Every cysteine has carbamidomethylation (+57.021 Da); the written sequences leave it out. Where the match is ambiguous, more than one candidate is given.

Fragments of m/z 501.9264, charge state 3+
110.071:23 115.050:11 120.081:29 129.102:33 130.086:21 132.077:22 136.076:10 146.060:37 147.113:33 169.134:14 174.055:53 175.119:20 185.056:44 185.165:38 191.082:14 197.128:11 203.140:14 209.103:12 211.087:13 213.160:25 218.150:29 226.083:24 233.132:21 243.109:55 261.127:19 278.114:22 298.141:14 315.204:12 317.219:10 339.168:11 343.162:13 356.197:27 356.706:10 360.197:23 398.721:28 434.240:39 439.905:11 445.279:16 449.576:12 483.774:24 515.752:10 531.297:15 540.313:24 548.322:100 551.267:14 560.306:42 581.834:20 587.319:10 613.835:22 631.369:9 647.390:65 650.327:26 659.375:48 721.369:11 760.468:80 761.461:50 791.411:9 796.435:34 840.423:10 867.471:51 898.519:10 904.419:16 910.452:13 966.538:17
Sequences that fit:
1. SW[Trp->Kynurenin]M[Oxidation]LVAHVDQVAK (0.85)
2. none of these (0.15)
PTMs: oxidation to kynurenine on W2 and oxidation on M3 | Elemental formula: C66H106N18O20S | Monoisotopic mass: 1502.7551 Da | Precursor error: +1.5 ppm | Protein: Possible dioxygenase (Rv3161c, O53311) | Organism: Mycobacterium tuberculosis | Order not fixed by the main ion series: S1-W2
Assignments: 147.11 (y1), 218.15 (y2), 317.22 (y3), 445.28 (y4), 560.31 (y5), 659.38 (y6), 796.44 (y7), 398.72 (y7++), 867.47 (y8), 434.24 (y8++), 966.54 (y9), 483.77 (y9++), 540.31 (y10++), 613.84 (y11++), 278.11 (b2), 129.10 (y1-H2O), 130.09 (y1-NH3), 581.83 (y11-CH4SO++), 343.16 (internal VDQ), 360.20 (internal M[Oxidation]LV), 110.07 (immonium H)

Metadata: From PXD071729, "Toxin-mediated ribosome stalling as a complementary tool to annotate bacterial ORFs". Sampled organism(s): Mycobacterium tuberculosis H37Rv. Proteins were proteolysed with trypsin. The experiment used Orbitrap Eclipse as its mass spectrometer.